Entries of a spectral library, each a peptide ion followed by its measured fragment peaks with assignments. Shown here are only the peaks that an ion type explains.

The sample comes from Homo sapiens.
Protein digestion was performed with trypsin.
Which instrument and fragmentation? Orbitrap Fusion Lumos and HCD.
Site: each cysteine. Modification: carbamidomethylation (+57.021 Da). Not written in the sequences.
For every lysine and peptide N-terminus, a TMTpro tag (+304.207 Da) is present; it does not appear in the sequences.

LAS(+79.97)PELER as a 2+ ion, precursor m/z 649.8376
112.087[3.12] R-NH3 immonium
158.093[5.20] y1-NH3+
175.119[45.75] y1+
227.103[7.82] internal-PE
243.134[5.06] internal-EL
287.135[5.96] y2-NH3+
304.162[8.95] y2+
305.215[13.40] intact tag
340.187[4.83] internal-PEL
390.304[13.05] a1+
400.220[6.43] y3-NH3+
417.246[28.27] y3+
418.299[29.91] b1+
469.230[3.39] internal-PELE
489.336[12.44] b2+
558.358[50.73] b3-H3PO4+
600.850[100.00] precursor-H3PO4++
625.331[4.11] y5-H2O+
626.315[8.22] y5-NH3+
643.342[90.77] y5+
712.363[7.64] y6-H3PO4+
783.400[14.70] y7-H3PO4+
784.453[19.14] b5-H3PO4+
882.430[3.59] b5+
897.537[5.21] b6-H3PO4+
Probability: 99%

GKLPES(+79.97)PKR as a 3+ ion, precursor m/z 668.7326
175.119[98.67] y1+
305.214[100.00] intact tag
352.740[50.00] y3++
454.314[12.84] b3++
636.073[93.71] precursor-H3PO4+++
704.474[28.39] y3+
794.537[15.03] b2+
907.622[15.00] b3+
999.587[15.77] y6-H3PO4+
1202.737[16.72] b6-H3PO4+
Probability: 99%

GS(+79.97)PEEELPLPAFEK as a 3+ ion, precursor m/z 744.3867
120.081[27.83] F immonium
141.102[44.53] internal-PA-CO
169.097[58.50] internal-PA
183.149[52.54] internal-LP-CO
211.144[21.55] internal-LP
227.103[5.57] internal-PE
241.082[15.05] internal-EE-H2O
249.123[6.61] internal-FE-CO
259.093[24.44] internal-EE
277.119[7.15] internal-FE
305.215[40.80] intact tag
316.166[14.66] internal-PAF
362.236[13.92] b1+
431.258[90.04] b2-H3PO4+
445.208[10.39] internal-PAFE
448.264[36.67] y5++
451.320[100.00] y1+
528.311[17.64] b3-H3PO4+
529.235[11.65] b2+
562.352[11.89] y2-H2O+
580.363[67.58] y2+
657.353[19.75] b4-H3PO4+
727.431[81.49] y3+
755.330[39.01] b4+
786.395[21.11] b5-H3PO4+
798.468[45.39] y4+
884.372[33.40] b5+
895.520[82.96] y5+
915.438[55.37] b6-H3PO4+
985.419[7.90] a6+
995.403[7.40] b6-H2O+
1008.605[7.74] y6+
1013.414[64.70] b6+
1028.522[28.32] b7-H3PO4+
1098.504[7.59] a7+
1099.506[8.37] a7+ iso1
1105.657[14.15] y7+
1106.660[15.45] y7+ iso1
1126.499[27.86] b7+
Probability: 99%

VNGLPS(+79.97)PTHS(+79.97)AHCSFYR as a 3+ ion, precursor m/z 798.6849
110.071[45.29] H immonium
175.119[34.39] y1+
305.214[37.74] intact tag
321.156[8.78] y2-NH3+
376.288[11.54] a1+
404.283[38.86] b1+
518.326[21.59] b2+
572.282[12.87] y4+
573.748[27.64] y9-H3PO4++
574.250[35.68] y9-H3PO4++ iso1
575.347[99.50] b3+
660.436[55.83] a4+
688.431[100.00] b4+
732.313[23.52] y5+
854.505[10.60] b6-H3PO4+
869.371[25.61] y6+
940.408[35.01] y7+
1009.429[46.97] y8-H3PO4+
1146.489[16.77] y9-H3PO4+
1147.492[20.46] y9-H3PO4+ iso1
1247.536[11.07] y10-H3PO4+
1248.537[12.12] y10-H3PO4+ iso1
Probability: 95%